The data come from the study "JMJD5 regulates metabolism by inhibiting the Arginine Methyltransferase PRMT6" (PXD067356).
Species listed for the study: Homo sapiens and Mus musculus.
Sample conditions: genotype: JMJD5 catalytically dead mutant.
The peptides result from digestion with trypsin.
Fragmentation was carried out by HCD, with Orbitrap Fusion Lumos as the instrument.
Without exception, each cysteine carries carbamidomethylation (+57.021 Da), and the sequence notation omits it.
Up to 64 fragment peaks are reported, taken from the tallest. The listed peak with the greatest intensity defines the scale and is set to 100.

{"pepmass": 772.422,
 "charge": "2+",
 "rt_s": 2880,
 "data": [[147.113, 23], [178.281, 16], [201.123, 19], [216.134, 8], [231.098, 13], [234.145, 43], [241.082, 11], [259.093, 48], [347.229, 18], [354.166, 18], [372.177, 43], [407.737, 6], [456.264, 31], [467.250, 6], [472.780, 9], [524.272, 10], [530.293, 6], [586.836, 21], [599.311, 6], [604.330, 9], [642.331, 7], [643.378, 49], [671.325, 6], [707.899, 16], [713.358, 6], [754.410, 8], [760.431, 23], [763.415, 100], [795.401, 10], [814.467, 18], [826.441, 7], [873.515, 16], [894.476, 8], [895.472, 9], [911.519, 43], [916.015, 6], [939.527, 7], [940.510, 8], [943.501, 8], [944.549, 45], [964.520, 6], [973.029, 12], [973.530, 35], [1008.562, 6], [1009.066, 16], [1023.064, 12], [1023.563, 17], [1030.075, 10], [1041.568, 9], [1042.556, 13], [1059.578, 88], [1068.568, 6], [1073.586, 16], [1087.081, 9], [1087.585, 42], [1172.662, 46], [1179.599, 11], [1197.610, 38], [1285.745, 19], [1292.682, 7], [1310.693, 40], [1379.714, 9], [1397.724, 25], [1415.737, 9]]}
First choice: EELIDAIRQELSK
How sure: 0.99
PTMs: none; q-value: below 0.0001
Ions assigned: 147.11 y1+, 201.12 internal LS, 216.13 y2-H2O+, 231.10 a2+, 234.15 y2+, 241.08 b2-H2O+, 259.09 b2+, 347.23 y3+, 354.17 b3-H2O+, 372.18 b3+, 467.25 b4-H2O+, 472.78 y8++, 530.29 y9++, 586.84 y10++, 599.31 b10++, 604.33 y5+, 643.38 y11++, 671.33 b6+, 707.90 y12++, 760.43 y6+, 763.42 precursor-H2O++, 873.52 y7+, 940.51 b8+, 944.55 y8+, 1041.57 y9-H2O+, 1042.56 y9-NH3+, 1059.58 y9+, 1068.57 b9+, 1172.66 y10+, 1179.60 b10-H2O+, 1197.61 b10+, 1285.75 y11+, 1292.68 b11-H2O+, 1310.69 b11+, 1379.71 b12-H2O+, 1397.72 b12+